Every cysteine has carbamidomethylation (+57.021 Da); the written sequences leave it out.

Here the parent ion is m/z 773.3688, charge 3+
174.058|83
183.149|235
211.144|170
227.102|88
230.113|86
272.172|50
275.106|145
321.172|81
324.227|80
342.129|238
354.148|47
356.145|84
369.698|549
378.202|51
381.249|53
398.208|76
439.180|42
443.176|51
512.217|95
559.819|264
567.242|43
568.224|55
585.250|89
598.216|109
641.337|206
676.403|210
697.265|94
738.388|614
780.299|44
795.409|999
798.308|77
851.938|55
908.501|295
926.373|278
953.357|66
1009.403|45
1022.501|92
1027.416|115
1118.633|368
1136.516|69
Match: [Acetyl]-MTPEDPEETQPLLGPPGGSAPR (confidence 90%)
PTMs: acetylation on the N-terminus
Precursor mass error: -2.2 ppm
Explained intensity: 84%
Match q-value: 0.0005
Protein match: Solute carrier family 2, facilitated glucose transporter member 8 (SLC2A8, Q9NY64)
Residues: 1-22
Order not shown by the fragments: P3-D5, P6-Q10, P11-L12, P16-A20, P21-R22
Fragment annotation: [(174.058, "b1"), (183.149, "internal-PL-CO"), (211.144, "internal-PL"), (227.102, "internal-PE"), (230.113, "internal-TQ"), (272.172, "y2"), (275.106, "b2"), (321.172, "y7++"), (324.227, "internal-PLL"), (342.129, "internal-PED"), (354.148, "b3-H2O"), (356.145, "internal-PEE"), (369.698, "y8++"), (381.249, "internal-PLLG"), (398.208, "y9++"), (439.180, "internal-PEDP"), (443.176, "internal-TPED"), (559.819, "y12++"), (568.224, "internal-PEDPE"), (585.250, "internal-PEETQ"), (598.216, "b5-H2O"), (641.337, "y7"), (697.265, "internal-PEDPEE"), (738.388, "y8"), (795.409, "y9"), (851.938, "y17++"), (908.501, "y10"), (953.357, "b8-H2O"), (1022.501, "y20++"), (1118.633, "y12")]

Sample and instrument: Sample species: Homo sapiens. Streptactin affinity purification of 2xStrep-TRIM72 from HEK293T, Superose 6 SEC; microvesicle fraction lysed in SDS, FASP trypsin digest; nano-LC C18 Q Exactive top10 DDA; SEQUEST search of human UniProt. Recorded for this sample: strain: HEK293T; material: TRIM72-bound microvesicle fraction (size exclusion chromatography); genotype: overexpression of 2xStrep-tagged human TRIM72; time: 48 h after transfection; extract: streptactin affinity purification and size exclusion fraction, FASP digest. Digestion was done with trypsin. These are HCD spectra acquired on Q Exactive.